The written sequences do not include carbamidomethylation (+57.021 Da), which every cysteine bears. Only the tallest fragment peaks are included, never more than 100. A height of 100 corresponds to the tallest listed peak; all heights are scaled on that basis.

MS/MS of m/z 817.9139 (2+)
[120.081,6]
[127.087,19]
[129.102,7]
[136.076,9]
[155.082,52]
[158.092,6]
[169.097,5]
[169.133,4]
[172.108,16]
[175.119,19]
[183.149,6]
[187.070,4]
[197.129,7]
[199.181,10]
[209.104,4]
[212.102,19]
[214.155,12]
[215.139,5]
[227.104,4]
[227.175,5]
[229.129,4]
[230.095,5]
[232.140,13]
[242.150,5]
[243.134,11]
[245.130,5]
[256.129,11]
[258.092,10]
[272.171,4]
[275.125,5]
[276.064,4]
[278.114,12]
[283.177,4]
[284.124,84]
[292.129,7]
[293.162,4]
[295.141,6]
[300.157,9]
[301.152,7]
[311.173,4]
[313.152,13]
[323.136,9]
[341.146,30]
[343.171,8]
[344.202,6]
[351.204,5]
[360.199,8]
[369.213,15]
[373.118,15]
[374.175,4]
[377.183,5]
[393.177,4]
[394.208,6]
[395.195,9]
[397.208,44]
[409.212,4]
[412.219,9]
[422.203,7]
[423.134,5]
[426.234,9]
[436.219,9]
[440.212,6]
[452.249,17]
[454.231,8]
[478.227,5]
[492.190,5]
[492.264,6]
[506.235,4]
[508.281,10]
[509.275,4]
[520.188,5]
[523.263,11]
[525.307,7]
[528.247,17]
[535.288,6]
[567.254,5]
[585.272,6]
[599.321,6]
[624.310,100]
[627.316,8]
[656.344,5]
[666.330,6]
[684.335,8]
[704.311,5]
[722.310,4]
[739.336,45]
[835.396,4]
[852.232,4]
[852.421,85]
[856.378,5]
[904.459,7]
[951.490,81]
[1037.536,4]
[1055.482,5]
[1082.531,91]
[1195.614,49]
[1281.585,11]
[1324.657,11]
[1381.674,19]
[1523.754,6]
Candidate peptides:
  VGPGELMVIDTYQGR	99%
Modified residues: none; Calculated mass: 1633.8134 Da; Intensity explained: 71%; Backbone bonds with an ion: 12 of 14; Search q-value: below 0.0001; From protein: Glutamate synthase [NADPH] large chain (gltB, B4EXM7); Order taken from the database: V1-P3
Fragment ions:
  175.119 y1
  232.140 y2
  360.199 y3
  523.263 y4
  624.310 y5
  739.336 y6
  852.421 y7
  951.490 y8
  1082.531 y9
  1195.614 y10
  1324.657 y11
  1381.674 y12
  311.173 b4
  440.212 b5
  684.335 b7
  158.092 y1-NH3
  343.171 y3-NH3
  506.235 y4-NH3
  722.310 y6-NH3
  835.396 y7-NH3
  293.162 b4-H2O
  422.203 b5-H2O
  535.288 b6-H2O
  666.330 b7-H2O
  129.102 a2
  283.177 a4
  412.219 a5
  656.344 a7
  127.087 internal GP-CO
  155.082 internal GP
  187.070 internal GE
  212.102 internal GPG
  215.139 internal EL-CO
  243.134 internal EL
  245.130 internal LM
  284.124 internal PGE
  292.129 internal YQ
  300.157 internal GEL
  341.146 internal GPGE
  344.202 internal LMV
  374.175 internal ELM
  393.177 internal TYQ
  397.208 internal PGEL
  528.247 internal PGELM
  627.316 internal PGELMV
  136.076 imm(Y)

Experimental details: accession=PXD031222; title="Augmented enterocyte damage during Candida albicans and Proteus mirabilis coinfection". Species listed for the study: Candida albicans and Proteus mirabilis HI4320. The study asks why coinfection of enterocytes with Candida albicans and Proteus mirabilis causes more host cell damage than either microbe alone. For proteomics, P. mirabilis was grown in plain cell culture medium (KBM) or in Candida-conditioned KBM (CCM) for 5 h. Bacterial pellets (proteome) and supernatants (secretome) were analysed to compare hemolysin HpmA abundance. The sample: strain: HI4320; medium: KBM cell culture medium; treatment: none (unconditioned medium); time: 5 h. Cleavage enzyme: trypsin. The measurements were made on Q Exactive HF.